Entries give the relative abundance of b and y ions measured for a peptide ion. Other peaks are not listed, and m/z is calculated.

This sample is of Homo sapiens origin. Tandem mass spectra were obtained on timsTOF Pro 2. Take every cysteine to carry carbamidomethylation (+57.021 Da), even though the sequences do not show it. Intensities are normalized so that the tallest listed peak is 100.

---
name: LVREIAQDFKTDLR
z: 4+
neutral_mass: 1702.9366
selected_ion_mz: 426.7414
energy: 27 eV
productMz: [288.203, 498.303, 504.278, 632.373, 894.468, 369.261, 925.510, 403.230, 682.425, 390.224, 779.441, 611.388]
y: [100, 67, 59, 43, 35, 28, 26, 23, 23, 22, 20, 12]
label: ["y2", "b4", "y4", "y5", "y7", "b3", "b8", "y3", "b6", "y6++", "y6", "b5"]

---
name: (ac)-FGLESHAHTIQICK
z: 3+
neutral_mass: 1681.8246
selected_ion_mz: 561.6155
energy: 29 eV
productMz: [554.290, 970.514, 762.418, 597.806, 548.286, 718.869, 899.477, 420.228, 307.143, 632.309, 662.327, 747.380, 661.370]
y: [100, 90, 75, 74, 68, 65, 62, 46, 43, 33, 32, 17, 16]
label: ["y9++", "y8", "y6", "y10++", "y4", "y12++", "y7", "y3", "y2", "b11++", "y11++", "y13++", "y5"]

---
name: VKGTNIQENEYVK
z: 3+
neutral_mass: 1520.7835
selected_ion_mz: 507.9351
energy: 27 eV
productMz: [619.307, 538.287, 613.367, 500.283, 781.373, 1022.515, 246.181, 228.171, 652.330, 386.240, 409.245, 909.431]
y: [100, 80, 80, 72, 58, 51, 27, 15, 12, 11, 11, 11]
label: ["y10++", "y4", "b6", "b5", "y6", "y8", "y2", "b2", "y5", "b4", "y3", "y7"]

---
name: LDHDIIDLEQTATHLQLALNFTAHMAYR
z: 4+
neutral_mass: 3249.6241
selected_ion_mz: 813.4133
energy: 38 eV
productMz: [704.364, 481.204, 1030.031, 425.205, 498.740, 1201.621, 555.761, 922.463, 366.177, 748.356, 822.399, 979.507, 339.163, 540.260, 1272.637, 1014.523, 1223.599, 1294.636, 849.404, 893.464, 409.219, 943.988, 858.434, 979.005, 1071.066]
y: [100, 92, 86, 83, 80, 73, 59, 59, 55, 55, 48, 44, 39, 35, 30, 29, 29, 29, 27, 27, 26, 26, 16, 15, 15]
label: ["y12++", "b4", "y18++", "y7++", "y8++", "b21++", "y9++", "b16++", "b3", "y6", "b7", "y17++", "y5++", "y4", "y22++", "b18++", "y10", "y11", "y7", "y15++", "y3", "y16++", "b15++", "b17++", "b19++"]

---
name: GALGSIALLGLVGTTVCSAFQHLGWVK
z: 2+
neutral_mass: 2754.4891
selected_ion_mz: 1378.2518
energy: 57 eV
productMz: [602.366, 966.598, 853.514, 499.287, 683.409, 1690.837, 489.282, 1633.816, 1085.589, 796.493, 1532.768, 432.261, 1065.667, 739.425, 1431.720, 570.325, 1122.688, 1332.652]
y: [100, 97, 80, 72, 62, 62, 52, 51, 44, 41, 36, 34, 34, 21, 18, 16, 16, 16]
label: ["y5", "b11", "b10", "b6", "b8", "y15", "y4", "y14", "y9", "b9", "y13", "y3", "b12", "y6", "y12", "b7", "b13", "y11"]

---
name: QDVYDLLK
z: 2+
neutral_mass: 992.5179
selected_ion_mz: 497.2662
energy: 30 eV
productMz: [373.281, 651.371, 488.308, 260.197, 244.093, 750.440]
y: [100, 57, 53, 20, 9, 9]
label: ["y3", "y5", "y4", "y2", "b2", "y6"]